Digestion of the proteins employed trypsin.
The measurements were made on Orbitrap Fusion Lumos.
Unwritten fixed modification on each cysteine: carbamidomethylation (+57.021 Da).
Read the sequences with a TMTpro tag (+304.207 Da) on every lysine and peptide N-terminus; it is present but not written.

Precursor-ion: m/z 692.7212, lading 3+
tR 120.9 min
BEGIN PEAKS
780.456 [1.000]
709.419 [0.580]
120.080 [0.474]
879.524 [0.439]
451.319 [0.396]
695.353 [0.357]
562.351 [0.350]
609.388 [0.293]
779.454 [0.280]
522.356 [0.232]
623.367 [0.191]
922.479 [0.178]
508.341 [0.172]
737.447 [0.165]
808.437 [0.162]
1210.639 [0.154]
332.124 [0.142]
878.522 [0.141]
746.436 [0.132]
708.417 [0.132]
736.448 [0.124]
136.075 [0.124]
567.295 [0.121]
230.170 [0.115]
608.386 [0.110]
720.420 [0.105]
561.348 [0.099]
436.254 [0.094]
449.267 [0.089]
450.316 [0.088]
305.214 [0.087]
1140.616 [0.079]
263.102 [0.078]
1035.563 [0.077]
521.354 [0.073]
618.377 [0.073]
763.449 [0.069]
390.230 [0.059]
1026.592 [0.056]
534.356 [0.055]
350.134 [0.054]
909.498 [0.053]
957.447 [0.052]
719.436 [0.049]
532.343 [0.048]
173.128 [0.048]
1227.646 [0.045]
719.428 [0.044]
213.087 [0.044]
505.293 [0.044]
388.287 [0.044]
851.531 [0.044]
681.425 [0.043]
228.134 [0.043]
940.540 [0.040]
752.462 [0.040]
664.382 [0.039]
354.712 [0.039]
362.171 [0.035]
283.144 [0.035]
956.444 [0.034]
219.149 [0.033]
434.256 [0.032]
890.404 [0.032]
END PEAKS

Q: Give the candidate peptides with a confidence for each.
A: MMQINLTGFLN[+0.9840]GK
Chance of being right: 99%

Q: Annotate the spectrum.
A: y(1) 451.319, y(2) 508.341, y(3) 623.367, y(4) 736.448, y(6) 940.540, b(1) 436.254, b(2) 567.295, b(3) 695.353, b(4) 808.437, b(5) 922.479, b(6) 1035.563, y(4)-NH3 719.428, imm. F 120.080, whole tag 305.214

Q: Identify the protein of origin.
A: Serine/arginine repetitive matrix protein 1 (Srrm1, Q52KI8), residues 84 to 96.

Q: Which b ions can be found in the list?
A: b1, b2, b3, b4, b5 and b6.

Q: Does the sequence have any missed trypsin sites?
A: There are none.